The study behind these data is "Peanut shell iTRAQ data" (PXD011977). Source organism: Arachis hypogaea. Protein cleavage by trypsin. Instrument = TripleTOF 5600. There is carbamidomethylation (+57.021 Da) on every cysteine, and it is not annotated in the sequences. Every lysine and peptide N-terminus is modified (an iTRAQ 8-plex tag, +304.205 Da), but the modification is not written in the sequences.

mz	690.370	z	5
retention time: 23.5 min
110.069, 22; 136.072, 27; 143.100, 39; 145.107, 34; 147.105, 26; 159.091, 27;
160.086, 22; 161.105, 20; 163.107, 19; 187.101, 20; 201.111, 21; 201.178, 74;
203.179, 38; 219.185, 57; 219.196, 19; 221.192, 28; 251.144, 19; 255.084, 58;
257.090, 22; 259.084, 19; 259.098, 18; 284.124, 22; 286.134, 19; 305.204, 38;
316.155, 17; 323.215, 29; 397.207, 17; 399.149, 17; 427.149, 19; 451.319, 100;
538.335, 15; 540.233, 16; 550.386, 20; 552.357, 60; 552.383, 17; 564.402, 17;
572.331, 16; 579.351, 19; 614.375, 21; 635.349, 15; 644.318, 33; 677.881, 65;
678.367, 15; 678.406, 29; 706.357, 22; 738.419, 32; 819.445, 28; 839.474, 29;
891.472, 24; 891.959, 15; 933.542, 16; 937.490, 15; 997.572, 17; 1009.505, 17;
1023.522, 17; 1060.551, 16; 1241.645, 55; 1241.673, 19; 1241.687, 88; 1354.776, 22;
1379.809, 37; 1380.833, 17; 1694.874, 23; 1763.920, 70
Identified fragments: y1 (451.319), y2 (552.357), y4 (738.419), y5 (839.474), b5 (1241.673), b6 (1354.776), b6^2 (677.881), b9^2 (819.445), b10 (1694.874), b11^2 (891.472), b11-H2O (1763.920), internal PAD (284.124), internal DLPA (397.207)
Proposed sequence: KMEEDLPADGSVADVSLNETGETK
ID confidence: 0.90
PTMs: only the fixed ones; Chemical formula: C125[13C]21H243N36[15N]3O53S; Calculated monoisotopic mass: 3446.7855 Da; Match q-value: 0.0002; Order not fixed by the main ion series: K1-D5, P7-D9, V12-E19, G21-E22